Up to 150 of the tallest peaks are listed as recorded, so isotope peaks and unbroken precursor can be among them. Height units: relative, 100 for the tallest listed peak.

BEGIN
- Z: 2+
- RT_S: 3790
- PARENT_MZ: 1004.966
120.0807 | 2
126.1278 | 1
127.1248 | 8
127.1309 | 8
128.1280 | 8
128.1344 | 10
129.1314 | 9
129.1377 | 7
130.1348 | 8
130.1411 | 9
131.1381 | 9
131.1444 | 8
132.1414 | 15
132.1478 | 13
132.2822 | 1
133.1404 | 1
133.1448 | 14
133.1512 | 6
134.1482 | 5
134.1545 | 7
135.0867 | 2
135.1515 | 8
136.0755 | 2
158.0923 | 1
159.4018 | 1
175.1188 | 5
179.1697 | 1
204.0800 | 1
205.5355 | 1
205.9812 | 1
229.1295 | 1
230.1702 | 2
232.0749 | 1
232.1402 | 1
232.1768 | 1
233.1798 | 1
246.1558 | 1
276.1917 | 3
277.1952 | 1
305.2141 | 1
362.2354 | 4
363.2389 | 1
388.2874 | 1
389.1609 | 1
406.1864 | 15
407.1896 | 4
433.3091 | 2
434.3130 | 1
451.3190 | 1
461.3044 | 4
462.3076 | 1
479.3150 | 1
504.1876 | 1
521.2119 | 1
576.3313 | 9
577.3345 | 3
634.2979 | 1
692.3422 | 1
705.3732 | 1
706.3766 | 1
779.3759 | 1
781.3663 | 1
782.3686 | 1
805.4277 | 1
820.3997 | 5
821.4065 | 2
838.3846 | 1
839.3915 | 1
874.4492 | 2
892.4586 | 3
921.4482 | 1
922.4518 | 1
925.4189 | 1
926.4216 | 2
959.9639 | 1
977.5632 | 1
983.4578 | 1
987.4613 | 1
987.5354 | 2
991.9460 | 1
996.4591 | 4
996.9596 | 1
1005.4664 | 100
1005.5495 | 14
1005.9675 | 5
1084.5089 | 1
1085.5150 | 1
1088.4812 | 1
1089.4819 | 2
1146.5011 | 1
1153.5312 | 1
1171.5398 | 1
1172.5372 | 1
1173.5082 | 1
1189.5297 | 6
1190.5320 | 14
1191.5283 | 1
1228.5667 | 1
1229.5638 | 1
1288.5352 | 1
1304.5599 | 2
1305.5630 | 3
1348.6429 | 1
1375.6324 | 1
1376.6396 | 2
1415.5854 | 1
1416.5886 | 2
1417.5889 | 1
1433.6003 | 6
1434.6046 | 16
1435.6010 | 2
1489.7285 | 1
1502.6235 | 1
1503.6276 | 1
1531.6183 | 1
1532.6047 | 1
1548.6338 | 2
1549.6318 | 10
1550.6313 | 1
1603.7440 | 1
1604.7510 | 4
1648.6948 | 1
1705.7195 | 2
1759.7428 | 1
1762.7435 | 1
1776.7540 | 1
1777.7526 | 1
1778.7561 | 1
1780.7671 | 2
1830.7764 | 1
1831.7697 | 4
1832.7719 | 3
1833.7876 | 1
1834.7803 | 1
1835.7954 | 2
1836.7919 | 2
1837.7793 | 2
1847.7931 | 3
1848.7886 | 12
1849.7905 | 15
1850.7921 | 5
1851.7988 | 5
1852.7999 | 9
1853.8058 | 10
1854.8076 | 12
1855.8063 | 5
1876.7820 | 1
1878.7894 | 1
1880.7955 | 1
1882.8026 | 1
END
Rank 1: (tmtpro)-GVN(deam)EDTYSGFLDC(cam)AR - confident, 99%
PTMs: a TMTpro tag on the N-terminus, deamidation on N3 and carbamidomethylation on C13; Explained intensity: 45%; Bonds covered: 14 of 14; Protein match: Mitochondrial glutamate carrier 1 (Slc25a22, Q9D6M3); Residues: 259-273; Neutral mass: 2007.917 Da; Residues whose order the peaks leave open: none
Annotated peaks: 175.12 is y1+, 246.16 is y2+, 406.19 is y3+, 521.21 is y4+, 634.30 is y5+, 781.37 is y6+, 838.38 is y7+, 925.42 is y8+, 1088.48 is y9+, 1189.53 is y10+, 1304.56 is y11+, 1433.60 is y12+, 1548.63 is y13+, 362.24 is b1+, 461.30 is b2+, 576.33 is b3+, 705.37 is b4+, 820.40 is b5+, 921.45 is b6+, 1084.51 is b7+, 1171.54 is b8+, 1228.57 is b9+, 1375.63 is b10+, 1603.74 is b12+, 158.09 is y1-NH3+, 229.13 is y2-NH3+, 389.16 is y3-NH3+, 504.19 is y4-NH3+, 1415.59 is y12-H2O+, 1153.53 is b8-H2O+, 433.31 is a2+, 996.46 is precursor-NH3++, 120.08 is immonium F, 136.08 is immonium Y, 305.21 is whole tag, 126.13 is reporter, 127.12 is reporter, 127.13 is reporter, 128.13 is reporter, 128.13 is reporter, 129.13 is reporter, 129.14 is reporter, 130.13 is reporter, 130.14 is reporter, 131.14 is reporter, 131.14 is reporter, 132.14 is reporter, 132.15 is reporter, 133.14 is reporter, 133.14 is reporter, 133.15 is reporter, 134.15 is reporter, 134.15 is reporter, 135.15 is reporter, 363.24 is b1+ M+1, 407.19 is y3+ M+1, 434.31 is a2+ M+1, 462.31 is b2+ M+1, 577.33 is b3+ M+1, 706.38 is b4+ M+1, 782.37 is y6+ M+1, 821.41 is b5+ M+1, 839.39 is y7+ M+1, 922.45 is b6+ M+1, 926.42 is y8+ M+1, 996.96 is precursor-NH3++ M+1, 1085.52 is b7+ M+1

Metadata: Species of origin: Mus musculus. Sample details: extract: streptavidin-enriched biotinylated proteins; fraction: fraction 3. The sample was digested using trypsin. Spectra were acquired by HCD fragmentation.